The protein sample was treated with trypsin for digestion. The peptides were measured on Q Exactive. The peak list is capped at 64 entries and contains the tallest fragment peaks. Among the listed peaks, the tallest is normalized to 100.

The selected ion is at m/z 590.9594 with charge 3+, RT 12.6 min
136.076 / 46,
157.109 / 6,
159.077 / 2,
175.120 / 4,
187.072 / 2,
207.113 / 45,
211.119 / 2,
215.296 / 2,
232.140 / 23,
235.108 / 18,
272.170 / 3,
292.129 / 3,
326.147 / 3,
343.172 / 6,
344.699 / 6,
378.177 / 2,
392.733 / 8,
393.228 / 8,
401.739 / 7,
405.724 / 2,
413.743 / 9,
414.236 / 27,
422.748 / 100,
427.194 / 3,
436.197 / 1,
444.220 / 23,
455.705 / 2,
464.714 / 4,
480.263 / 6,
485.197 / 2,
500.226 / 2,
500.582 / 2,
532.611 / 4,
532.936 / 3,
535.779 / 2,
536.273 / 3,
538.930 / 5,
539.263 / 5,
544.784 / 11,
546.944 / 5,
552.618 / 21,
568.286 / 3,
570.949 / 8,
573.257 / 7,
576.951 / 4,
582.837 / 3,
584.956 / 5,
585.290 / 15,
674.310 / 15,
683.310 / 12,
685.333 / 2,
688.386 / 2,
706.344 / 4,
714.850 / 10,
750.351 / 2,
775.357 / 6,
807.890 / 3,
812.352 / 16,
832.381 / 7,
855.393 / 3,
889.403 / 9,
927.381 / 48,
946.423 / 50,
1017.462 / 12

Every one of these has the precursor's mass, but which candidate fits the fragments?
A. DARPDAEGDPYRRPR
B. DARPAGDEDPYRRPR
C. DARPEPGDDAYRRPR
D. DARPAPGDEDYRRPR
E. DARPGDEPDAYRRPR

B, namely DARPAGDEDPYRRPR. Ion matches (b and y): 11 for A, 13 for B, 6 for C, 6 for D and 6 for E.

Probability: 0.99
Annotated peaks:
imm(Y)	136.08
y1-H2O	157.11
a2	159.08
y1	175.12
b2	187.07
y2	272.17
b3-NH3	326.15
b3	343.17
y6-NH3^2+	414.24
y6^2+	422.75
y7^2+	480.26
y8-H2O^2+	535.78
y8-NH3^2+	536.27
y8^2+	544.78
y14^3+	552.62
b6	568.29
precursor-H2O^3+	584.96
b7	683.31
y12-NH3^2+	706.34
y12^2+	714.85
b13^2+	750.35
b8	812.35
b9	927.38
Looks chimeric with: YAGGGTTEPDGR, charge 2, m/z 590.77; its peaks: y2 232.14, b2 235.11, b3 292.13, y4 444.22, y6 674.31, y7 775.36, y8 832.38, y9 889.40, y10 946.42, y11 1017.46